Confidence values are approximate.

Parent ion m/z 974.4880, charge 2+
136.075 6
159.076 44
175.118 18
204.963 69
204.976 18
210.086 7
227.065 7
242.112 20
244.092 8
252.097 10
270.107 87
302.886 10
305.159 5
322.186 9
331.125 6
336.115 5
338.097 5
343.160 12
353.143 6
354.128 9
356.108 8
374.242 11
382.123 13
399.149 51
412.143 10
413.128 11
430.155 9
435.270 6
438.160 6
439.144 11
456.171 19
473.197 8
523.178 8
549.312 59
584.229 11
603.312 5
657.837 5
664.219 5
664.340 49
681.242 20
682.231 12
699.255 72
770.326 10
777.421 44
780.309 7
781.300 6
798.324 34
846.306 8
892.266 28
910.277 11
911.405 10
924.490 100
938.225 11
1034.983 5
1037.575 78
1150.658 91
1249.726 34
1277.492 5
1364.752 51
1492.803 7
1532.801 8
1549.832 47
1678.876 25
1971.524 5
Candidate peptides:
1. [Delta:H(2)C(2)]-DQEGQDVLLFIDNIFR - 55%
Fragment ions: 924.490 = y7 | 1150.658 = y9 | 270.107 = b2 | 1037.575 = y8 | 699.255 = b6 | 549.312 = y4 | 399.149 = b3 | 1364.752 = y11 | 664.340 = y5 | 1549.832 = y13 | 777.421 = y6 | 1249.726 = y10 | 798.324 = b7 | 1678.876 = y14 | 242.112 = a2 | 681.242 = b6-18 | 456.171 = b4 | 175.118 = y1 | 382.123 = b3-17 | 682.231 = b6-17 | 343.160 = internal QDV | 439.144 = b4-17 | 584.229 = b5 | 374.242 = internal LLF | 911.405 = b8 | 770.326 = a7 | 252.097 = b2-18 | 430.155 = internal EGQD | 322.186 = y2 | 1532.801 = y13-17 | 244.092 = internal QD | 1492.803 = y12 | 780.309 = b7-18 | 781.300 = b7-17 | 438.160 = b4-18 | 435.270 = y3 | 305.159 = y2-17

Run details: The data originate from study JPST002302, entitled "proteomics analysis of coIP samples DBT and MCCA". This one is from Mus musculus. Sample conditions: genotype: wild type; treatment: anti-DBT antibody pull-down. Enzyme used for proteolysis: trypsin. Mass spectrometer: Q Exactive. Fragmentation method: HCD.